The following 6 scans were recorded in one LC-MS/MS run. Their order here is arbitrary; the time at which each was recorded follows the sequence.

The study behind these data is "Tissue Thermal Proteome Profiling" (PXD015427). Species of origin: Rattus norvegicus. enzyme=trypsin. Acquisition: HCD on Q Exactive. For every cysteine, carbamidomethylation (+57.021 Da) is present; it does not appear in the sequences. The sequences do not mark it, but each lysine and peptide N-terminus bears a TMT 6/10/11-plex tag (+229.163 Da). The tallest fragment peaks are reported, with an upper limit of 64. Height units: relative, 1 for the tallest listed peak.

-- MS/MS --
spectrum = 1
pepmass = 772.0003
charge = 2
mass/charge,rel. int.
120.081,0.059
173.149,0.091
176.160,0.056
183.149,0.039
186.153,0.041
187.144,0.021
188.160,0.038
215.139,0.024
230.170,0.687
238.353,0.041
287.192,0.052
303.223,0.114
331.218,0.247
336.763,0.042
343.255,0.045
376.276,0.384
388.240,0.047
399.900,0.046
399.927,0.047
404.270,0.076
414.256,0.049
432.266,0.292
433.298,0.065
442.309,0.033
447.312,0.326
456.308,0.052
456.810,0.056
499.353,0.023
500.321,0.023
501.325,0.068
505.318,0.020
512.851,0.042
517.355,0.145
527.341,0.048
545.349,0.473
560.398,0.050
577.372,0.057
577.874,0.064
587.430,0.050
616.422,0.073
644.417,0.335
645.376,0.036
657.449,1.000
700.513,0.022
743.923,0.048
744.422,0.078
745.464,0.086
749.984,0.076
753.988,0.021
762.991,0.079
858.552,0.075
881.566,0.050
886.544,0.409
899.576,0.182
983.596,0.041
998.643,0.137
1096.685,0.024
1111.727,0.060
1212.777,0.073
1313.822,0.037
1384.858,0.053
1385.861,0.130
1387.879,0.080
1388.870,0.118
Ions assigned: 376.276 y1 +K, 447.312 y2 +A, 560.398 y3 +I, 657.449 y4 +P, 899.576 y6 +EL, 998.643 y7 +V, 1111.727 y8 +L, 1212.777 y9 +T, 331.218 b1 +T, 432.266 b2 +T, 545.349 b3 +L, 644.417 b4 +V, 886.544 b6 +EL, 983.596 b7 +P, 1096.685 b8 +I, 881.566 y6-H2O, 414.256 b2-H2O, 527.341 b3-H2O, 303.223 a1, 404.270 a2, 517.355 a3, 616.422 a4, 858.552 a6, 762.991 prec-H2O²⁺, 187.144 internal-TL-CO, 215.139 internal-TL, 230.170 cleaved tag
Peptide: TTLVELPIAK
Match confidence: 0.99
RT (min): 57.7

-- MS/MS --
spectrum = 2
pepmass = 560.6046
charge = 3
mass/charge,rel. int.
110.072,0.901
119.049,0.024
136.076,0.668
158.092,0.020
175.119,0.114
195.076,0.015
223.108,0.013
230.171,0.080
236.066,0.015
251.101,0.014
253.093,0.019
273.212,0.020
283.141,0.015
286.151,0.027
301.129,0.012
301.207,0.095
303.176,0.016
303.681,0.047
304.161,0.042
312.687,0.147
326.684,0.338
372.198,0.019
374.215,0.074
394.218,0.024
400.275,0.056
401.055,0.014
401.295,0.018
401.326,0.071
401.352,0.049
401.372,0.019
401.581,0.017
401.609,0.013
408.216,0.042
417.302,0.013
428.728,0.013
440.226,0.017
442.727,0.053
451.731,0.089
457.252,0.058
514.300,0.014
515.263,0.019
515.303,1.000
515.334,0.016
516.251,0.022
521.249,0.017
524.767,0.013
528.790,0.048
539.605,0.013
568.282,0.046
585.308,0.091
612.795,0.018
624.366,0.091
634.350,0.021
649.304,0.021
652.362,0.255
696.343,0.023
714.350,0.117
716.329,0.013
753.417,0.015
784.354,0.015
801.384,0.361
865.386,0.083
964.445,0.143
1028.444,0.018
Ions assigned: 175.119 y1 +R, 303.176 y2 +Q, 374.215 y3 +A, 521.249 y4 +M[+15.9949], 649.304 y5 +Q, 865.386 y7 +SE, 1028.444 y8 +Y, 301.207 b1 +A, 400.275 b2 +V, 515.303 b3 +D, 652.362 b4 +H, 326.684 b4²⁺, 408.216 b5²⁺ +Y, 451.731 b6²⁺ +S, 516.251 b7²⁺ +E, 158.092 y1-NH3, 286.151 y2-NH3, 457.252 y4-CH4SO, 585.308 y5-CH4SO, 714.350 y6-CH4SO, 801.384 y7-CH4SO, 964.445 y8-CH4SO, 634.350 b4-H2O, 442.727 b6-H2O²⁺, 273.212 a1, 624.366 a4, 223.108 internal-YS-CO, 251.101 internal-YS, 253.093 internal-DH, 301.129 internal-HY, 110.072 immonium H, 136.076 immonium Y, 230.171 cleaved tag
Peptide: AVDHYSEQM[+15.9949]AQR
Match confidence: 0.99
RT (min): 16.9

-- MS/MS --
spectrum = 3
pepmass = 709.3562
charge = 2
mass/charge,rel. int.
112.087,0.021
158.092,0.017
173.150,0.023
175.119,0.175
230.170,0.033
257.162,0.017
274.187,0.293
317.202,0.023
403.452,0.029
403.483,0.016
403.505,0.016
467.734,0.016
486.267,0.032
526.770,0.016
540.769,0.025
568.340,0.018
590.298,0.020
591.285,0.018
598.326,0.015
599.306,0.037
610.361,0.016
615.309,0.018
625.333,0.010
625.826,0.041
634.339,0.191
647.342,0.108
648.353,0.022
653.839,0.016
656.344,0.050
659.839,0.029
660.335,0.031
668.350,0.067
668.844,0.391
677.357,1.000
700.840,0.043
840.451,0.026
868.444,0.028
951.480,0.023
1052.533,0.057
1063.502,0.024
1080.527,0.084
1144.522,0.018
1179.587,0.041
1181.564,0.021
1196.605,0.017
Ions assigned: 175.119 y1 +R, 274.187 y2 +V, 317.202 b1 +S, 610.361 b3 +HR, 868.444 b5 +EE, 1144.522 b7 +M[+15.9949]E, 158.092 y1-NH3, 257.162 y2-NH3, 486.267 y4-CH4SO, 615.309 y5-CH4SO, 951.480 b6-CH4SO, 1080.527 b7-CH4SO, 1179.587 b8-CH4SO, 840.451 a5, 677.357 prec-CH4SO²⁺, 700.840 prec-NH3²⁺, 112.087 immonium R-NH3, 230.170 cleaved tag
Peptide: SHREEM[+15.9949]EVR
Match confidence: 0.99
RT (min): 12.4

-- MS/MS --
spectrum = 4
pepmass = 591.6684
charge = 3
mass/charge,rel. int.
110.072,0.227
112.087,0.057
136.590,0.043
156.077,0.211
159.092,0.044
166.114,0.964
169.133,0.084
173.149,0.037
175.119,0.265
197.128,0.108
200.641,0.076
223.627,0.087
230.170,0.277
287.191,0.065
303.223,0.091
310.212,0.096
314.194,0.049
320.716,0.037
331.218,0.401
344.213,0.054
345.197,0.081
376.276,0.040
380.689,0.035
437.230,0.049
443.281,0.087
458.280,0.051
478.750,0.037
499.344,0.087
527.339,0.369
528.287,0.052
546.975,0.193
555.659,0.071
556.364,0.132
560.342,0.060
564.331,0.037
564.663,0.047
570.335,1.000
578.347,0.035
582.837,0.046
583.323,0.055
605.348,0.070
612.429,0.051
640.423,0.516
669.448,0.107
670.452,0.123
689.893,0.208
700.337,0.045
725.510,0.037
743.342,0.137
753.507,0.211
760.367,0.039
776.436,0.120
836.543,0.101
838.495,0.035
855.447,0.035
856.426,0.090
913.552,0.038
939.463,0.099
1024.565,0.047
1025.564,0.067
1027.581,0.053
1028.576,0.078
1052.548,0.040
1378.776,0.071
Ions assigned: 175.119 y1 +R, 166.114 y2²⁺ +R, 223.627 y3²⁺ +D, 760.367 y6 +GQE, 380.689 y6²⁺, 437.230 y7²⁺ +L, 331.218 b1 +T, 527.339 b3 +PV, 640.423 b4 +L, 753.507 b5 +L, 314.194 y2-NH3, 743.342 y6-NH3, 855.447 y7-H2O, 856.426 y7-NH3, 1378.776 y12-CH4SO, 836.543 b6-CH4SO, 303.223 a1, 499.344 a3, 612.429 a4, 725.510 a5, 570.335 prec-CH4SO³⁺, 169.133 internal-PV-CO, 197.128 internal-PV, 310.212 internal-PVL, 112.087 immonium R-NH3, 230.170 cleaved tag
Peptide: TPVLLM[+15.9949]LGQEDRR
Match confidence: 0.99
RT (min): 46.3

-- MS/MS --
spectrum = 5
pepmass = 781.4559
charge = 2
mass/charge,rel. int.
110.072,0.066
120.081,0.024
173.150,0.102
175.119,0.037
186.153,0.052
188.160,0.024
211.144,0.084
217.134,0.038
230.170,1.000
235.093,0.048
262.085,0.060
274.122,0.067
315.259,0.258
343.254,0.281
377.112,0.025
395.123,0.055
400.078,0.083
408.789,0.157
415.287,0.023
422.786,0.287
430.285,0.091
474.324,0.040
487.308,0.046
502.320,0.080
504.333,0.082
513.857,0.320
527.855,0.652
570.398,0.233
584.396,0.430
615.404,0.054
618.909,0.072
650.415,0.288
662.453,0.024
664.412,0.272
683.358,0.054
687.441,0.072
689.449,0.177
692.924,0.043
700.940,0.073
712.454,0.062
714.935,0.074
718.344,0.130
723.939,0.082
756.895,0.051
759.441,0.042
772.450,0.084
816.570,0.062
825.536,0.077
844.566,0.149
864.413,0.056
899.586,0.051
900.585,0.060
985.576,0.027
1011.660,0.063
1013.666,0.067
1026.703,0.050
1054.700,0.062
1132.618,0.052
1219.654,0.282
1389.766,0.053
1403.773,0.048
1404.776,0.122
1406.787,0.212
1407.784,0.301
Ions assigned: 235.093 y2 +TD, 395.123 y3 +C, 718.344 y6 +PLL, 1132.618 y8 +GK, 1219.654 y9 +S, 343.254 b1 +I, 430.285 b2 +S, 487.308 b3 +G, 844.566 b4 +K, 1054.700 b6 +PL, 527.855 b6²⁺, 584.396 b7²⁺ +L, 664.412 b8²⁺ +C, 714.935 b9²⁺ +T, 377.112 y3-H2O, 315.259 a1, 816.570 a4, 1026.703 a6, 772.450 prec-H2O²⁺, 502.320 internal-SGK, 230.170 cleaved tag
Peptide: ISGKPLLCTD
Match confidence: 0.99
RT (min): 46.4

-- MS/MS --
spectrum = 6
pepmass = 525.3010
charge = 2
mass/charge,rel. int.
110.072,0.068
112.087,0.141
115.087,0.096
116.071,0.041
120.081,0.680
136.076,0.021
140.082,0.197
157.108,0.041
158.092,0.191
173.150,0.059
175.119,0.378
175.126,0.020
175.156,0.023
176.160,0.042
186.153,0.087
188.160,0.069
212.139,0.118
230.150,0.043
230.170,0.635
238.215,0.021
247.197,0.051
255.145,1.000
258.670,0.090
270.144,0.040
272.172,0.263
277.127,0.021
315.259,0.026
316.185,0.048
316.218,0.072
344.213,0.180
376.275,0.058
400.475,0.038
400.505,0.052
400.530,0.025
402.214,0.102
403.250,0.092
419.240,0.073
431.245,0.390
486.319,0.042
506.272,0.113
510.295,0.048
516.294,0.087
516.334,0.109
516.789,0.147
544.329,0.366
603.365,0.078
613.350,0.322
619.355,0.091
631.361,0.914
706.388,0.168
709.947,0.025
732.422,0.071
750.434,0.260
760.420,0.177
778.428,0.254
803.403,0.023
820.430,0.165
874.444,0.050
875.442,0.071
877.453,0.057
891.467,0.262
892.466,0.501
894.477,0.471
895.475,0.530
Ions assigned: 175.119 y1 +R, 272.172 y2 +P, 419.240 y3 +F, 506.272 y4 +S, 619.355 y5 +I, 706.388 y6 +S, 344.213 b1 +N, 431.245 b2 +S, 544.329 b3 +I, 631.361 b4 +S, 778.428 b5 +F, 157.108 y1-H2O, 158.092 y1-NH3, 255.145 y2-NH3, 402.214 y3-NH3, 613.350 b4-H2O, 760.420 b5-H2O, 316.218 a1, 403.250 a2, 516.334 a3, 603.365 a4, 750.434 a5, 516.294 prec-H2O²⁺, 516.789 prec-NH3²⁺, 112.087 immonium R-NH3, 120.081 immonium F, 230.170 cleaved tag
Peptide: NSISFPR
Match confidence: 0.99
RT (min): 35.8